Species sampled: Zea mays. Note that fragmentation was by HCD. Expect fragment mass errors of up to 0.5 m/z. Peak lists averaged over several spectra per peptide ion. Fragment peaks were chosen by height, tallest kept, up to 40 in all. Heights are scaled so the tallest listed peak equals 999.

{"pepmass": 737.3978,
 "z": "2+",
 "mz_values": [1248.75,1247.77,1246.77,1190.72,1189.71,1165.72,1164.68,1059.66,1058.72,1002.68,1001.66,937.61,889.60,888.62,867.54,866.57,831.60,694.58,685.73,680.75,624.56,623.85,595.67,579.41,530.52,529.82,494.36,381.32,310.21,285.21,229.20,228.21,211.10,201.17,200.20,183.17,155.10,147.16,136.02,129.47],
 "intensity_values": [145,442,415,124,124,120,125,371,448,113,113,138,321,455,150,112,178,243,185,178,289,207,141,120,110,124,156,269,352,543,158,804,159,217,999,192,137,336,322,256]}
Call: NLGMGLGHSLLAYK - near certain, 99%
Modifications: none; Share of listed intensity explained: 72%; Bond coverage: 13 of 13
Identified fragments:
* 136.02 = imm(Y)
* 147.16 = y1+
* 200.20 = a2+
* 211.10 = b2-NH3+
* 228.21 = b2+
* 285.21 = b3+
* 310.21 = y2+
* 381.32 = y3+
* 494.36 = y4+
* 529.82 = y10++
* 595.67 = y11++
* 623.85 = y12++
* 680.75 = y13++
* 694.58 = y6+
* 831.60 = y7+
* 867.54 = b9+
* 888.62 = y8+
* 889.60 = y8+ iso1
* 1001.66 = y9+
* 1058.72 = y10+
* 1059.66 = y10+ iso1
* 1164.68 = b12+
* 1189.71 = y11+
* 1246.77 = y12+